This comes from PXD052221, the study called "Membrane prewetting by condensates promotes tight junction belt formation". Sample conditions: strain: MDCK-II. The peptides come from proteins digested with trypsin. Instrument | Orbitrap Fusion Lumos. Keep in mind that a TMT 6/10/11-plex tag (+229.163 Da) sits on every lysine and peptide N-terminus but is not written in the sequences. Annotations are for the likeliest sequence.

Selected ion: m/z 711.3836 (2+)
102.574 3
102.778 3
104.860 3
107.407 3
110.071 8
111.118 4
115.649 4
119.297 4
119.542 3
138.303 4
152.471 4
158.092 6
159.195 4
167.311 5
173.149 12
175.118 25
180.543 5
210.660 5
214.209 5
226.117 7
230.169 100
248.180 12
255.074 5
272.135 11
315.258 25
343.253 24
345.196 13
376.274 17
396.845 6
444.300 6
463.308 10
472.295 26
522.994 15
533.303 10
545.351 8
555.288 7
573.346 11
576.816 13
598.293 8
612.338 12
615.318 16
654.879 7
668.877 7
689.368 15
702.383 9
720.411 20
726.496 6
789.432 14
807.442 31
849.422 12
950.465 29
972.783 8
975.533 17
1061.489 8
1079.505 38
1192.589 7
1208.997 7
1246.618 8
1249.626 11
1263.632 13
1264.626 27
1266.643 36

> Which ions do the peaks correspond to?
175.118: y1 +R | 615.318: y6 | 849.422: y8 +FS | 950.465: y9 +T | 1079.505: y10 +E | 343.253: b1 +I | 472.295: b2 +E | 573.346: b3 +T | 720.411: b4 +F | 807.442: b5 +S | 975.533: b7 +PA | 158.092: y1-NH3 | 272.135: y2-NH3 | 598.293: y6-NH3 | 1061.489: y10-H2O | 789.432: b5-H2O | 315.258: a1 | 444.300: a2 | 545.351: a3 | 230.169: tag ion

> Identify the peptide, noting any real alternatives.
IETFSPATGNR
Posterior probability: 0.99

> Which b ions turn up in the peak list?
b1, b2, b3, b4, b5 and b7.

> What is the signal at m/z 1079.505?
The m/z 1079.505 peak is y10, meaning the last 10 residues (ETFSPATGNR), charge 1+.

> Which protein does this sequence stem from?
HAUS augmin like complex subunit 6 (HAUS6, A0A8C0MNQ7), residues 712 to 722.